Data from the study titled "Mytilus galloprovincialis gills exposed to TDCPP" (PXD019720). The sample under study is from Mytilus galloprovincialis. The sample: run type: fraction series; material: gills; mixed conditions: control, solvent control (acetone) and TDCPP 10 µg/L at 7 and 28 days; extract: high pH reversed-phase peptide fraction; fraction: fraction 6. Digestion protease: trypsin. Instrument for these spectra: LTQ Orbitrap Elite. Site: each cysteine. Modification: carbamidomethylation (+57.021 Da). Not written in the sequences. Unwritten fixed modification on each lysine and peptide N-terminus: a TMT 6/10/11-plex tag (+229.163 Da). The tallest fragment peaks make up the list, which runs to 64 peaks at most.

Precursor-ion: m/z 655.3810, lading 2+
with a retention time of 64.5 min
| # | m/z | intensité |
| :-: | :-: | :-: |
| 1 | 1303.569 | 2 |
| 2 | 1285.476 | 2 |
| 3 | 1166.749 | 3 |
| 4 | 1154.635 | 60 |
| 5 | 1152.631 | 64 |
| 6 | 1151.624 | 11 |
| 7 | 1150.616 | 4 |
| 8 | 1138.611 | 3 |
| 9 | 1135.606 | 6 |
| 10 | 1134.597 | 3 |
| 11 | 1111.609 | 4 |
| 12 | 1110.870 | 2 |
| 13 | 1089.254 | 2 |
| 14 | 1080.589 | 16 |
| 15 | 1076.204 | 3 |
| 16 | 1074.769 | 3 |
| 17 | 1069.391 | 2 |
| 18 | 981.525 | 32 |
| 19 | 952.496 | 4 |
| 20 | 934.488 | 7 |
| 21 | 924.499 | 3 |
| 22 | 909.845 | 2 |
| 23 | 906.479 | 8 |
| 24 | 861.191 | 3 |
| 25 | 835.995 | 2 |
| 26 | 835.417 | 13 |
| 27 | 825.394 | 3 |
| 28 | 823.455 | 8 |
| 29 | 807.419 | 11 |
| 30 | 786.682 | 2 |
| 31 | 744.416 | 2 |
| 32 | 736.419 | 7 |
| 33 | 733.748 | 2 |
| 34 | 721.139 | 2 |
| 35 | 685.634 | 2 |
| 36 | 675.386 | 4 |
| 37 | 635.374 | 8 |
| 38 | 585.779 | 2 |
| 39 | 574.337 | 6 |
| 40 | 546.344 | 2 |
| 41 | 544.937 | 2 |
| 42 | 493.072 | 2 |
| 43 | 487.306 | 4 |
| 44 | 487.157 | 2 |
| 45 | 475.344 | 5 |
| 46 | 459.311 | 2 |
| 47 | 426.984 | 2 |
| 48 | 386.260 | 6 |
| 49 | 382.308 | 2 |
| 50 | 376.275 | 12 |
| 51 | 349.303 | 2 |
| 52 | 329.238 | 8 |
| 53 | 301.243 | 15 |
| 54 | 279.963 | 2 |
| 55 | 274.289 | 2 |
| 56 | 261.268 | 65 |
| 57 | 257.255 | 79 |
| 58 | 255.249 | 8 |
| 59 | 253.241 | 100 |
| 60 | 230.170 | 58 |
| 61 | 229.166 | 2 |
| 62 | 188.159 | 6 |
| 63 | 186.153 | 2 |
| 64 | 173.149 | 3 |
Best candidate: VGSTCTVK (prob. 0.55); else VGSTTCVK (prob. 0.30); else VGTSCTVK (prob. 0.05)
Identified fragments, taking the likeliest candidate:
  230.17 intact tag
  301.24 a1
  329.24 b1
  376.28 y1
  386.26 b2
  475.34 y2
  546.34 a4
  574.34 b4
  736.42 y4
  807.42 a6
  835.42 b6
  906.48 y6-H2O
  924.50 y6
  934.49 b7
  981.53 y7